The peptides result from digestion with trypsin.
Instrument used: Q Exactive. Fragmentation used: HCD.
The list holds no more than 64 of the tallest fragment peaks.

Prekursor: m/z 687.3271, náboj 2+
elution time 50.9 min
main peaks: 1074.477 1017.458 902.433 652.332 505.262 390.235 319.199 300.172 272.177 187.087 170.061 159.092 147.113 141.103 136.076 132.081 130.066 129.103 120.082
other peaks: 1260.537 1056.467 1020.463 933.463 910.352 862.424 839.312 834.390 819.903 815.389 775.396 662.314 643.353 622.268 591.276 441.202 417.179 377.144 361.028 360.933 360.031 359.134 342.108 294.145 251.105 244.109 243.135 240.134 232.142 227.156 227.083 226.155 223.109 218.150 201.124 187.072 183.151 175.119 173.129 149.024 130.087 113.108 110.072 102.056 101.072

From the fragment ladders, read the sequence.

Precursor m/z = 687.3271, charge = 2+, neutral mass = 1372.640 Da.

y series, reading in from the C-terminus, initial value water plus a proton (19.018):
y1 147.113: +128.095 = K
y2 218.150: +71.037 = A
y3 319.199: +101.049 = T
y4 390.235: +71.036 = A
y5 505.262: +115.027 = D
y6 652.332: +147.070 = F
y7 815.389: +163.057 = Y
y8 902.433: +87.044 = S
y9 1017.458: +115.025 = D
y10 1074.477: +57.019 = G
From the last y ion to the whole peptide (MH+): 299.17 = a mass that would fit L/I + W

Reading, N- to C-terminus: {299.17}GDSYFDATAK (unresolved stretches are given as masses).

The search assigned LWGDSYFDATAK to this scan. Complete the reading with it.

Gap 299.17 -> LW (299.163)
Total: 1372.630 Da calculated, 1372.640 Da from the precursor.

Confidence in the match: 99%
Fragment ions:
  120.082 immonium F
  129.103 y(1)-H2O
  130.087 y(1)-NH3
  136.076 immonium Y
  147.113 y(1)
  159.092 immonium W
  187.072 internal DA
  201.124 y(2)-NH3
  218.150 y(2)
  223.109 internal SY-CO
  244.109 internal WG
  251.105 internal SY
  272.177 a(2)
  300.172 b(2)
  319.199 y(3)
  359.134 internal WGD
  390.235 y(4)
  505.262 y(5)
  622.268 y(11)-NH3(2+)
  652.332 y(6)
  815.389 y(7)
  902.433 y(8)
  1017.458 y(9)
  1056.467 y(10)-H2O
  1074.477 y(10)